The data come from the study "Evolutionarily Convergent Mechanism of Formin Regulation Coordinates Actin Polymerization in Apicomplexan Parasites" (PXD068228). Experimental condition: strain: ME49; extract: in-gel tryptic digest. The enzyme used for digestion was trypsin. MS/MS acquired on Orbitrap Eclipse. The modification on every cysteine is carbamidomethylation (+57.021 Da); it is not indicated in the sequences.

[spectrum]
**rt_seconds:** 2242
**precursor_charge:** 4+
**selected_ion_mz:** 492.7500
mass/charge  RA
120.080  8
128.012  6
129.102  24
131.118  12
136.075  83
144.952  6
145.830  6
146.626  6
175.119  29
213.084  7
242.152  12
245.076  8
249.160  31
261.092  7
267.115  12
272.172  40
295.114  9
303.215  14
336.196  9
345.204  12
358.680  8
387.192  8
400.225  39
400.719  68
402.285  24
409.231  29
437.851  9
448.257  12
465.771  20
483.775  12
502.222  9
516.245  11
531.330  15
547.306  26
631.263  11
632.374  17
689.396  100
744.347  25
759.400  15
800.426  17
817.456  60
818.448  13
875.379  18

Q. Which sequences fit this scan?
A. {"IKEEDEMYLQGTEVKR": "near certain"}

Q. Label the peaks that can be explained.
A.
136.075,immonium Y
175.119,y1
242.152,internal LQ
245.076,internal ED
261.092,internal EM
267.115,internal MY-CO
295.114,internal MY
303.215,y2
336.196,y6-H2O^2
345.204,y6^2
387.192,internal KEE
400.225,y7-H2O^2
400.719,y7-NH3^2
402.285,y3
409.231,y7^2
465.771,y8^2
531.330,y4
547.306,y9^2
632.374,y5
689.396,y6
744.347,b6
800.426,y7-NH3
817.456,y7
875.379,b7